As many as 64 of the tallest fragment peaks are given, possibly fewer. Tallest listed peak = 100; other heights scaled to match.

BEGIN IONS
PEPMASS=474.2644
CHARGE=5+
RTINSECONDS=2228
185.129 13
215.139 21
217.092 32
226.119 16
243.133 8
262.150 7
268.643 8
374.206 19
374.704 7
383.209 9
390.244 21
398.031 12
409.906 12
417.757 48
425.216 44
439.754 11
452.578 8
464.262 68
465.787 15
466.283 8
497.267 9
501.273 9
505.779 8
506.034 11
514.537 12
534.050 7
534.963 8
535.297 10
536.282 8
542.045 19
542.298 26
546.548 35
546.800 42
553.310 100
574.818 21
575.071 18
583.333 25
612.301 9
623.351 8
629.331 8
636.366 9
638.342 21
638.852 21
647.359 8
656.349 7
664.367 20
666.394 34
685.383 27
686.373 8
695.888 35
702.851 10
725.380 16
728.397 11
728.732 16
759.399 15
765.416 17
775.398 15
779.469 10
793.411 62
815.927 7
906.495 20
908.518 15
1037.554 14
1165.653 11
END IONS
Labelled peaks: y(3) = 425.22; y(4) = 553.31; y(5) = 666.39; y(6) = 779.47; y(6)++ = 390.24; y(7) = 908.52; y(8) = 1037.55; y(9) = 1165.65; y(9)++ = 583.33; y(10)++ = 647.36; y(11)++ = 695.89; y(11)+++ = 464.26; y(15)+++ = 623.35; y(16)+++ = 685.38; y(17)+++ = 728.40; b(2) = 185.13; y(4)-H2O = 535.30; y(4)-NH3 = 536.28; y(4)-NH3++ = 268.64; y(9)-NH3++ = 574.82; y(10)-NH3++ = 638.85; int. LE-CO = 215.14; int. PQ = 226.12; int. LE = 243.13; int. LEWI = 542.30; int. PQKEE = 612.30; int. PQKEEL = 725.38; y(17)+++ isotope = 728.73
Possible sequences:
1) ALEWIRAHPQKEELIKSRY	99%
Modifications: none
Elemental formula: C108H171N31O29
Monoisotopic mass: 2366.2859 Da
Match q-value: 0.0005

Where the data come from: This one is from Hermetia illucens. Experimental condition: material: whole larvae; time: fifth-instar larvae, 24 h after challenge; treatment: untreated control; extract: 8 M urea lysate, ultrafiltration filtrate (peptides). Undigested sample; no protease applied. Acquisition: HCD on Q Exactive HF-X.